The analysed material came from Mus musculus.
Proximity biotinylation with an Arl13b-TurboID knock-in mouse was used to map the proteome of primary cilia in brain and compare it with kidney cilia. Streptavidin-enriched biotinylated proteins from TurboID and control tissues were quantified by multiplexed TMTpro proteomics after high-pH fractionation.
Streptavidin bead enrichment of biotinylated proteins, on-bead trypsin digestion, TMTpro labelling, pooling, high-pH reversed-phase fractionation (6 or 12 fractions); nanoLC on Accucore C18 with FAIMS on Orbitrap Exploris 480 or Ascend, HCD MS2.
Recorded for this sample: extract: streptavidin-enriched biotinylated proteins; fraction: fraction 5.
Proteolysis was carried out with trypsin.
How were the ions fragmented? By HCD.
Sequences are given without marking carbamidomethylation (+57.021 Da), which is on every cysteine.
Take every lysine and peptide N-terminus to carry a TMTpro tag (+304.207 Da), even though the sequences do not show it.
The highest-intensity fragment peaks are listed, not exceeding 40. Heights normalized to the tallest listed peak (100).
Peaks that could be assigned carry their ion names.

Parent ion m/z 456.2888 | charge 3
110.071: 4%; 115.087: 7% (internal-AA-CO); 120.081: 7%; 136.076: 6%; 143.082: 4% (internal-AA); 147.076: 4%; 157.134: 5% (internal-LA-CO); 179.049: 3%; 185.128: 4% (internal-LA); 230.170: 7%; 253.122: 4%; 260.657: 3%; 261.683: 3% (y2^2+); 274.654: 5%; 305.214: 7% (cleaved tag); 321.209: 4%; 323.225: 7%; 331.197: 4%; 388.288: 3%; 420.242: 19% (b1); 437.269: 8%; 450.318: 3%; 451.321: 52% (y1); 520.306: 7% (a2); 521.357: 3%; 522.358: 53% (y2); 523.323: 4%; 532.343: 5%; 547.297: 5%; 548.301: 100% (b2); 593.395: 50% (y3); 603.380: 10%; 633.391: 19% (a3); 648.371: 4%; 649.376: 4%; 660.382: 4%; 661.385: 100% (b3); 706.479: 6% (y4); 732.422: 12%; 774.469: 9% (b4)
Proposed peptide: DQLLAAK (confidence 0.98)
PTMs: only the fixed ones | Formula: C49[13C]14H109N11[15N]4O17 | Theoretical neutral mass: 1365.8477 Da | Intensity explained: 79% | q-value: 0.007 | From protein: Spectrin alpha chain, non-erythrocytic 1 (Sptan1, P16546) | Position in protein: 2041-2047 | Species: Mus musculus | Neutral mass: 1365.845 Da